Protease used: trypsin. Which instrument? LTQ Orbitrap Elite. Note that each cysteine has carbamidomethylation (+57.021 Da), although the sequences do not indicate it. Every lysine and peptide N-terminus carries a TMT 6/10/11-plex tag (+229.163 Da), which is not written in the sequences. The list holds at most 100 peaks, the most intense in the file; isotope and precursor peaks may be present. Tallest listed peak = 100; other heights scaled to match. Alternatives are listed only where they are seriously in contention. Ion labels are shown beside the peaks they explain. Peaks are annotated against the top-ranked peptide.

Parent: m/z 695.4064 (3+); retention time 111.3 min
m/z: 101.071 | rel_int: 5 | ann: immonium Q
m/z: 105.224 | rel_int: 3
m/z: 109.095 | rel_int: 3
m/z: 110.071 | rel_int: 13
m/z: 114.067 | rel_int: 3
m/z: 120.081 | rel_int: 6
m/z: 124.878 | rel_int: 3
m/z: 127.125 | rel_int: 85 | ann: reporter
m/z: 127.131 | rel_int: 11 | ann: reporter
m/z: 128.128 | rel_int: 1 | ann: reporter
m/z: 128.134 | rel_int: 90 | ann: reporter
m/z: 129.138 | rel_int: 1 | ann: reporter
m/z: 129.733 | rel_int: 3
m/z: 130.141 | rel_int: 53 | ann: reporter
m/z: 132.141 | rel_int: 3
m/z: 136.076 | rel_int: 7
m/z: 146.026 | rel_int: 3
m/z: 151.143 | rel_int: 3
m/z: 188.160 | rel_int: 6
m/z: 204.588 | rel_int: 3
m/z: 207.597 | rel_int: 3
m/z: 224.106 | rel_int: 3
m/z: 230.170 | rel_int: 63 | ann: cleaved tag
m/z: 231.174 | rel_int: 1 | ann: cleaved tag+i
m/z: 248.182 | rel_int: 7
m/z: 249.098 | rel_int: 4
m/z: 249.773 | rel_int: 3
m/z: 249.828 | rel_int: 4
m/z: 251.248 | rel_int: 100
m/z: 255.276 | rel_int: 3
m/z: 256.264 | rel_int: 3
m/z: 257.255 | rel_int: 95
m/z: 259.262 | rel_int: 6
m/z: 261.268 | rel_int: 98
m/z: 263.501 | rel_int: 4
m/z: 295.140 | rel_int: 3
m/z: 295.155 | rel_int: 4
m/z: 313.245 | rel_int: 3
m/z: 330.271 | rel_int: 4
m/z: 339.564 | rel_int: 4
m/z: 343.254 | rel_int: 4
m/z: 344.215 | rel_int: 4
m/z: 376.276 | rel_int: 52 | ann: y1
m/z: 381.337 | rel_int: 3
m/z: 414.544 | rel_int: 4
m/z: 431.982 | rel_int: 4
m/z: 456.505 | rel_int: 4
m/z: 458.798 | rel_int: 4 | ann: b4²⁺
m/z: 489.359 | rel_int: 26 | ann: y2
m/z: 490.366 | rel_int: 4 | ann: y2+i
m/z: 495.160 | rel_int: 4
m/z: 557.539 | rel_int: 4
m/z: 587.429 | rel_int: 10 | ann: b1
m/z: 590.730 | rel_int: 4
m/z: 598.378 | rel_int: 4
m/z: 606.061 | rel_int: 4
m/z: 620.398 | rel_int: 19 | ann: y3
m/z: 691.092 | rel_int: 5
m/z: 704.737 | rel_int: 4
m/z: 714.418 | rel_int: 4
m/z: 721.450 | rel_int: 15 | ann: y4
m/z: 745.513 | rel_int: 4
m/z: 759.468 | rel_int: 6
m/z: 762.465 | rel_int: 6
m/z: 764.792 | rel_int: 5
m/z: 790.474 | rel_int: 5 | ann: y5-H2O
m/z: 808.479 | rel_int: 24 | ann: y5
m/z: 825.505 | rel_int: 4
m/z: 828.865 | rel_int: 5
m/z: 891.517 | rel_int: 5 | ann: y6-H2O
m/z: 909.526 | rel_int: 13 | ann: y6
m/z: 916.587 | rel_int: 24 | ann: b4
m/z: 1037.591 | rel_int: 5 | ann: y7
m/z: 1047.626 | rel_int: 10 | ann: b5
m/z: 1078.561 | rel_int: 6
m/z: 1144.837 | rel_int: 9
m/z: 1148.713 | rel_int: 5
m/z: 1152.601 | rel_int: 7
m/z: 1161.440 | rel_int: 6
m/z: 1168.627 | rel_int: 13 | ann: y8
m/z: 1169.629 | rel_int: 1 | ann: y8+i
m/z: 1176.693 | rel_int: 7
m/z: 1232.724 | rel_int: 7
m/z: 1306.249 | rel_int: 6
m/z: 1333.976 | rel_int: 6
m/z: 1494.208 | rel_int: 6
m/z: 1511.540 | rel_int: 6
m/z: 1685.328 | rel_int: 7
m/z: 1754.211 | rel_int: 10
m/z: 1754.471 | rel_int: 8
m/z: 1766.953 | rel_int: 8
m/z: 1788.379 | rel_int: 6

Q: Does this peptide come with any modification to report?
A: No modifications to list.

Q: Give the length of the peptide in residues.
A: 12 amino acid residues.

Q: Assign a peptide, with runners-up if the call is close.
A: KLTDMQTSTMIK
Conf.: 99%

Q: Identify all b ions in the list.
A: b1, b4 and b5.

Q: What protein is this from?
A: Protein argonaute-1 (A0A140H128), residues 388 to 399; the same sequence is also encoded elsewhere (other genes: 2).